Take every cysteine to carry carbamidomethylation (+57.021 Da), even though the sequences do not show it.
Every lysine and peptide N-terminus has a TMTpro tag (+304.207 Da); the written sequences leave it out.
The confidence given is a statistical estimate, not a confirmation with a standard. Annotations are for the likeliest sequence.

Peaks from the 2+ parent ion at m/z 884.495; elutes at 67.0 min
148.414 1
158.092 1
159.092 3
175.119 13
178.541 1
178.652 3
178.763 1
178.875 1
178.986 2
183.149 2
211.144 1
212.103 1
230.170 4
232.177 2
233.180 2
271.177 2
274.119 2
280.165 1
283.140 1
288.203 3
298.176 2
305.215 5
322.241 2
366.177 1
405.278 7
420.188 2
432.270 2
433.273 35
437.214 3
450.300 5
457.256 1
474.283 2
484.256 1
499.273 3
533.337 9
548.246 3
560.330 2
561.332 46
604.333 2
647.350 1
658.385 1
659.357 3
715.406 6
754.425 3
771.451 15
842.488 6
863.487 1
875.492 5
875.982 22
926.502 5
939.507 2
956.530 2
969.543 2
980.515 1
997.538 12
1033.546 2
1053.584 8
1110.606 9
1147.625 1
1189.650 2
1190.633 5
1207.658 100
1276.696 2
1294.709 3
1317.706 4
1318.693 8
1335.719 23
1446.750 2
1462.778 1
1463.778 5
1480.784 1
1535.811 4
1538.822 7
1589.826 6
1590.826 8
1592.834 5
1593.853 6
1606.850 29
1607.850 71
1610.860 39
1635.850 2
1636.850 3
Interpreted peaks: [(175.119, "y1+"), (288.203, "y2+"), (474.283, "y3+"), (771.451, "y6+"), (842.488, "y7+"), (956.530, "y8+"), (1053.584, "y9+"), (1110.606, "y10+"), (604.333, "y11++"), (1335.719, "y12+"), (433.273, "b1+"), (561.332, "b2+"), (658.385, "b3+"), (715.406, "b4+"), (926.502, "b6+"), (997.538, "b7+"), (1294.709, "b10+"), (1480.784, "b11+"), (158.092, "y1-NH3+"), (271.177, "y2-NH3+"), (457.256, "y3-NH3+"), (754.425, "y6-NH3+"), (939.507, "y8-NH3+"), (1317.706, "y12-H2O+"), (1318.693, "y12-NH3+"), (659.357, "y12-H2O++"), (980.515, "b7-NH3+"), (1276.696, "b10-H2O+"), (1462.778, "b11-H2O+"), (405.278, "a1+"), (533.337, "a2+"), (969.543, "a7+"), (875.492, "parent-H2O++"), (875.982, "parent-NH3++"), (183.149, "PL-CO internal"), (211.144, "PL internal"), (212.103, "PN internal"), (274.119, "SW internal"), (280.165, "PLS-H2O internal"), (283.140, "QPG internal"), (298.176, "PLS internal"), (366.177, "PGPN internal"), (437.214, "PGPNA internal"), (484.256, "PLSW internal"), (159.092, "imm(W)"), (305.215, "tag ion")]
Sequences that fit:
1) QQPGPNAPLSWIR (confidence 0.99)
Molecular formula: C74[13C]7H127N21[15N]2O21
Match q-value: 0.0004
Protein: Chitinase domain-containing protein 1 (Chid1, Q922Q9)
Position in protein: 267-279
Protein's organism: Mus musculus
Precursor neutral mass: 1766.975 Da
Cleavage: one end was not made by the enzyme
Order not fixed by the main ion series: P8-S10

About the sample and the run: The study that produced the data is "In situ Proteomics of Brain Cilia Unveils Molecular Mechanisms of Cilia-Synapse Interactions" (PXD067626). Sample source (organism): Mus musculus. Recorded for this sample: extract: streptavidin-enriched biotinylated proteins; fraction: fraction 10. Enzyme: trypsin. Precursors were fragmented using HCD.